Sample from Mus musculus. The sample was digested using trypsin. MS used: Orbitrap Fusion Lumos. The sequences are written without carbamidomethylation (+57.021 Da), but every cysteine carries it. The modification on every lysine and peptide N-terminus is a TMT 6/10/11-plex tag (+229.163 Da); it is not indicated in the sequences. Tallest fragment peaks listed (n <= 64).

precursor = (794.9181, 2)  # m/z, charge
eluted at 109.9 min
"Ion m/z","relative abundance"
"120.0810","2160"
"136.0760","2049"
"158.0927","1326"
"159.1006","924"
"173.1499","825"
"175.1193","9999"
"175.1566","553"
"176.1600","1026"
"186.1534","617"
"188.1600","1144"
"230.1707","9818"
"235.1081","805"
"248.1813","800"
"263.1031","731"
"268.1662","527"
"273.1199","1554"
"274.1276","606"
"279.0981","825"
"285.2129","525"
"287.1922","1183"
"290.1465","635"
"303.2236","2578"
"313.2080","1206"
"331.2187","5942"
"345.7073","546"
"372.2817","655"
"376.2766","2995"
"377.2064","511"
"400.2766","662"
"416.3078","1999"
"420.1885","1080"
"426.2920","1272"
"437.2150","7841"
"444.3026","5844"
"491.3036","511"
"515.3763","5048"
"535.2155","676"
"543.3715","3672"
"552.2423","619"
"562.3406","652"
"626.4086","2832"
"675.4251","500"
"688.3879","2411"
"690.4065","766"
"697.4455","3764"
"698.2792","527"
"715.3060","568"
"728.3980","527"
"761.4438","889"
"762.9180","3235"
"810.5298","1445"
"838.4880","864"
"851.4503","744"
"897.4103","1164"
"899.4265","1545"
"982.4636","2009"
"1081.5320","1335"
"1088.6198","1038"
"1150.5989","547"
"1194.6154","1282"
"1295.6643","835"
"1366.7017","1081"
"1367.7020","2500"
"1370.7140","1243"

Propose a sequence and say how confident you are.
TLVM(ox)AIYDFDR (prob. 0.99)

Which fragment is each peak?
y1 175.1193, whole tag 230.1707, y3 437.2150, b1 331.2187, b2 444.3026, a3 515.3763, b5-CH4SO 697.4455, b3 543.3715, p-CH4SO^2 762.9180, b4-CH4SO 626.4086, a1 303.2236, imm F 120.0810, imm Y 136.0760, y8-CH4SO 982.4636, a2 416.3078, y2-NH3 273.1199, y7 899.4265, b6-CH4SO 810.5298, y9-CH4SO 1081.5320, y1-NH3 158.0927, y10-CH4SO 1194.6154, b2-H2O 426.2920, y3-NH3 420.1885, b8-CH4SO 1088.6198, b5 761.4438, int. YD 279.0981, int. DF-CO 235.1081, b4 690.4065, int. DF 263.1031, y4-NH3 535.2155, y2 290.1465, y4 552.2423, y5 715.3060, y5-NH3 698.2792

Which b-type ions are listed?
b1, b2, b3, b4 and b5.